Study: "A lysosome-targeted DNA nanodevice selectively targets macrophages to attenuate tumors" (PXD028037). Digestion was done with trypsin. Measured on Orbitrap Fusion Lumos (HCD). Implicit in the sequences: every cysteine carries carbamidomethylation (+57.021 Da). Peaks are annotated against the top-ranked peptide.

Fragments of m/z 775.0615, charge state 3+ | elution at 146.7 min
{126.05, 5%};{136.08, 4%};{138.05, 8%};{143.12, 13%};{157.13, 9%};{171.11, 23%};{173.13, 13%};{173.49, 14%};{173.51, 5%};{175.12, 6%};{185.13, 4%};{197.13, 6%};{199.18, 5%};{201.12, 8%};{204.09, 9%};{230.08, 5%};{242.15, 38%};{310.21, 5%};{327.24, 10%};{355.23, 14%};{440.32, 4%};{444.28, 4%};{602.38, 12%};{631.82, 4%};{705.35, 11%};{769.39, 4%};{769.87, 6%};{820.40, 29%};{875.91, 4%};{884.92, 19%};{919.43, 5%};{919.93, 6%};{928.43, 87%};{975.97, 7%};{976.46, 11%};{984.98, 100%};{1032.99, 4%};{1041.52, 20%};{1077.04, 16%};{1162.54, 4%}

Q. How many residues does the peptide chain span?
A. The peptide is 21 residues long.

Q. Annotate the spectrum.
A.
* 143.12 = a_2
* 157.13 = internal-LA-CO
* 171.11 = b_2
* 173.13 = internal-LS-CO
* 175.12 = y_1
* 185.13 = internal-LA
* 201.12 = internal-LS
* 230.08 = internal-ND
* 242.15 = b_3
* 327.24 = a_4
* 355.23 = b_4
* 602.38 = y_5
* 631.82 = y_11++
* 705.35 = y_12++
* 769.39 = precursor-NH3+++
* 769.87 = y_13++
* 820.40 = y_14++
* 875.91 = y_15-H2O++
* 884.92 = y_15++
* 919.43 = y_16-H2O++
* 919.93 = y_16-NH3++
* 928.43 = y_16++
* 975.97 = y_17-H2O++
* 976.46 = y_17-NH3++
* 984.98 = y_17++
* 1032.99 = y_18-NH3++
* 1041.52 = y_18++
* 1077.04 = y_19++

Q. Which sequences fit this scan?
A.
- GLAILSETEFLSCANDASIRR (prob. 0.99)

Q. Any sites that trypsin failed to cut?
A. Uncut after R20; total 1.

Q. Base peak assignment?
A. At m/z 984.98: y_17++, corresponding to the last 17 residues (LSETEFLSCANDASIRR), charge 2+.